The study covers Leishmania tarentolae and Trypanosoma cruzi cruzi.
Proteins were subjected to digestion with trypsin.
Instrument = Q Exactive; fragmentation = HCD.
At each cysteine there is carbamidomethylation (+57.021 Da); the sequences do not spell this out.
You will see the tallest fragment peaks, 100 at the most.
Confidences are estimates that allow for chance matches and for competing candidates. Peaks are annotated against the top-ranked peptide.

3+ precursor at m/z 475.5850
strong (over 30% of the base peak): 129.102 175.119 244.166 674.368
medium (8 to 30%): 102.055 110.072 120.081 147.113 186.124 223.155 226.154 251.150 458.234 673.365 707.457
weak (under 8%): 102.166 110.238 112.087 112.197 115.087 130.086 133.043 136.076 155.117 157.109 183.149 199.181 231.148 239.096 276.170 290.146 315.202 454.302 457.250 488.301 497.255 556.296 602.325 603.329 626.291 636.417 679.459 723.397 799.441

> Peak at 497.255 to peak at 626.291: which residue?
The gap equals 129.036 and corresponds to glutamate (E), which has a residue mass of 129.043.

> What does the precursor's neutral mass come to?
Subtract 1.00728 from the m/z and multiply the result by 3: 1423.733 Da.

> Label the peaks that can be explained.
y_1 147.113; y_2 244.166; y_4 454.302; y_7 799.441; b_2 251.150; b_4 497.255; b_5 626.291; y_1-H2O 129.102; y_1-NH3 130.086; y_2-H2O 226.154; a_2 223.155; E immonium 102.055; H immonium 110.072; C(cam) immonium 133.043

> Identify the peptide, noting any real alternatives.
HLM(+15.99)VECGKPIPK 99%